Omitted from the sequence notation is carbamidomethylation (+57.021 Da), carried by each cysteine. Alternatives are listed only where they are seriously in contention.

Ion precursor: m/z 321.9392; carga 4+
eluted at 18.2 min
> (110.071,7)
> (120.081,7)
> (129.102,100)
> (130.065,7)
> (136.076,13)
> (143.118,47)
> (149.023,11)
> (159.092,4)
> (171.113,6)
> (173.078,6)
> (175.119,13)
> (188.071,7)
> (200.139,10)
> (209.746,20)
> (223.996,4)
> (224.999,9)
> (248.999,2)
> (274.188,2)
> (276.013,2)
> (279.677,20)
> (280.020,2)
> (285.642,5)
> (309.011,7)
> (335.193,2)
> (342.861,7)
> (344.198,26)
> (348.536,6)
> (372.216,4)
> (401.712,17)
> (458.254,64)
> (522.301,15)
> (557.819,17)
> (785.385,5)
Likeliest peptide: AVAKIDEQRVR
Posterior probability: 99%
Formula: C54H97N19O17
Monoisotopic mass: 1283.7310 Da
Share of listed intensity explained: 54%
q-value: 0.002
Observed mass: 1283.728 Da
Interpreted peaks: a(2) = 143.12; b(2) = 171.11; y(1) = 175.12; int AK = 200.14; y(2) = 274.19; y(4)(2+) = 279.68; y(5)-H2O(2+) = 335.19; y(5)(2+) = 344.20; y(8)(3+) = 348.54; y(9)(3+) = 372.22; y(6)(2+) = 401.71; y(7)(2+) = 458.25; y(8)(2+) = 522.30; y(9)(2+) = 557.82; y(6)-NH3 = 785.39

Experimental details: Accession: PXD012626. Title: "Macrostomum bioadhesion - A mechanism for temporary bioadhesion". Source organism: Macrostomum lignano. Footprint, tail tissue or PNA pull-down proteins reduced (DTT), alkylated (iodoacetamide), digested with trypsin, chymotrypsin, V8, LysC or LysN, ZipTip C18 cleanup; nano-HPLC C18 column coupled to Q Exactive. The sample: strain: DV1; material: adhesive footprints. The proteins were cleaved with chymotrypsin. Data were collected with HCD fragmentation on Q Exactive.